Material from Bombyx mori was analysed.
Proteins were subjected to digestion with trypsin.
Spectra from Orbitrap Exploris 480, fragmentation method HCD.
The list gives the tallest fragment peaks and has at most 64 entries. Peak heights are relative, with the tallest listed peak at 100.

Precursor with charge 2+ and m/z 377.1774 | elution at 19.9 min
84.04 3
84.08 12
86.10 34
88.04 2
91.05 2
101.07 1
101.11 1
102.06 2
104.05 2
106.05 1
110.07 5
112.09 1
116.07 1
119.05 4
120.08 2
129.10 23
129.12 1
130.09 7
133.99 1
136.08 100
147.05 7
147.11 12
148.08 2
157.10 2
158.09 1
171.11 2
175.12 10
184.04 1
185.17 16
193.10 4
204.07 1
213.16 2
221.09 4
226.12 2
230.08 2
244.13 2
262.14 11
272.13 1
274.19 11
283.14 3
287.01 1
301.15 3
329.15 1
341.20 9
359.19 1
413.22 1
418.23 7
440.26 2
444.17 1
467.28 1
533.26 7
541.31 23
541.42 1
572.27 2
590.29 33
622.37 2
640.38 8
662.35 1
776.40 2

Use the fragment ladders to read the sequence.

The precursor at m/z 377.1774 with charge 2+ has a neutral mass of 752.340 Da.

Start at 19.018 (water plus a proton) and follow the y series from the C-terminus:
y1 147.11: +128.09 = K
y2 262.14: +115.03 = D
y ion 418.23: +156.09 = a gap consistent with R, or G + V
y ion 533.26: +115.03 = D
y ion 590.29: +57.03 = G
End of the y ladder to MH+: 163.06 = Y

From these steps alone: YGD(156.09 Da)DK.

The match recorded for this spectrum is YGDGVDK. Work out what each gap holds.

GV accounts for the 156.09 gap (calc. 156.090).
Peptide mass: 752.334 Da (calculated).

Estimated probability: 99%
Labelled peaks:
  136.08 imm Y
  590.29 y6
  129.10 y1-H2O
  147.11 y1
  84.08 imm K-NH3
  262.14 y2
  418.23 y4
  533.26 y5
  130.09 y1-NH3
  221.09 b2
  193.10 a2
  157.10 GV internal
  244.13 y2-H2O
  230.08 GDG internal
  88.04 imm D
  572.27 y6-H2O
  272.13 DGV internal
  329.15 GDGV internal
  101.11 imm K